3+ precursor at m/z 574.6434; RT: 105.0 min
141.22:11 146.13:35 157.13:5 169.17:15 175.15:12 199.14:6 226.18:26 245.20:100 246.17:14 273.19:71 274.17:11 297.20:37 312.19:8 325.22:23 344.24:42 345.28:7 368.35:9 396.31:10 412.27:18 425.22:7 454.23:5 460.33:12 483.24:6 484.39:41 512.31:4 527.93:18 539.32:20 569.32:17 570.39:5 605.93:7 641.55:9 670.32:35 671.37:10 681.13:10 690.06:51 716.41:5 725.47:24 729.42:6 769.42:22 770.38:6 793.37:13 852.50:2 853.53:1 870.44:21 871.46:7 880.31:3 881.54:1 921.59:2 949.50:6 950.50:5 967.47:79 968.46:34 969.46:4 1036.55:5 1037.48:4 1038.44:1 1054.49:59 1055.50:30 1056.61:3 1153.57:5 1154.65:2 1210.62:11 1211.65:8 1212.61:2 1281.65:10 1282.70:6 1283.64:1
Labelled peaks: 175.15 [y1], 312.19 [y2], 425.22 [y3], 539.32 [y4], 670.32 [y5], 769.42 [y6], 870.44 [y7], 967.47 [y8], 484.39 [y8++], 1054.49 [y9], 527.93 [y9++], 1153.57 [y10], 1210.62 [y11], 605.93 [y11++], 1281.65 [y12], 641.55 [y12++], 690.06 [y13++], 460.33 [y13+++], 725.47 [y14++], 273.19 [b2], 344.24 [b3], 512.31 [b5], 569.32 [b6], 852.50 [b9], 949.50 [y8-H2O], 1036.55 [y9-H2O], 716.41 [y14-H2O++], 245.20 [a2], 570.39 [b6 13C], 671.37 [y5 13C], 770.38 [y6 13C], 871.46 [y7 13C], 968.46 [y8 13C], 1055.50 [y9 13C], 1154.65 [y10 13C], 1211.65 [y11 13C], 1282.70 [y12 13C]
Candidates, best first:
#1 [+26.0157]-VFAPAGVSPTVMNLHR: 90%
Theoretical neutral mass: 1720.9083 Da
Precursor mass error: +0.0 ppm
Matched intensity: 73%
Bonds covered: 14 of 15
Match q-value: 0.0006
Measured neutral mass: 1720.908 Da
Residues whose order the peaks leave open: V1-F2

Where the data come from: The sample was sourced from Danio rerio. Proteins were cut into peptides with trypsin. Measured on LTQ Orbitrap (HCD). Fragment masses are of low resolution, good to about 0.5 m/z.